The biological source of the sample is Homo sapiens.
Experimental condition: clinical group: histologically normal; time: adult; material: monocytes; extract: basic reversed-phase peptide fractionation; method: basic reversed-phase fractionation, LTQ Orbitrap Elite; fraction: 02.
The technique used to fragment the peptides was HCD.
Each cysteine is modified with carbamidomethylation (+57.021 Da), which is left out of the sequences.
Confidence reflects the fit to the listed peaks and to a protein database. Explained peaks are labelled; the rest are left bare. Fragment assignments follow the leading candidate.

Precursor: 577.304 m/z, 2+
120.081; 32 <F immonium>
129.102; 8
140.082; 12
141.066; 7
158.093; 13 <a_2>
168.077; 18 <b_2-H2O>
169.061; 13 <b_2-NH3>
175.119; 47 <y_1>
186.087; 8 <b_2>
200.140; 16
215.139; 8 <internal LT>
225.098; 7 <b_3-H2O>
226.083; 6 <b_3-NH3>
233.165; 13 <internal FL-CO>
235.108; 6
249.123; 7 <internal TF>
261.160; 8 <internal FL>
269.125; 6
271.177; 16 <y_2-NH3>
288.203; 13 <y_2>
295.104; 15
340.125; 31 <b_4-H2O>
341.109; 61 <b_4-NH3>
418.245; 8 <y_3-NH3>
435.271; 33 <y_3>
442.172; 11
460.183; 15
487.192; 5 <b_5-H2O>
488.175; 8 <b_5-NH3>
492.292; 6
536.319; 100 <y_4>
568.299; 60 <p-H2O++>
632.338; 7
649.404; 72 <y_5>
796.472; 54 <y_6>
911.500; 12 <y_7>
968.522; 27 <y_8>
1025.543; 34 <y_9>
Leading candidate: QGGDFLTFLR (99%)
Mods: none
Molecular formula: C53H80N14O15
Calculated mass: 1152.5928 Da
Matched intensity: 87%
Bonds covered: 9 of 9
Observed mass: 1152.593 Da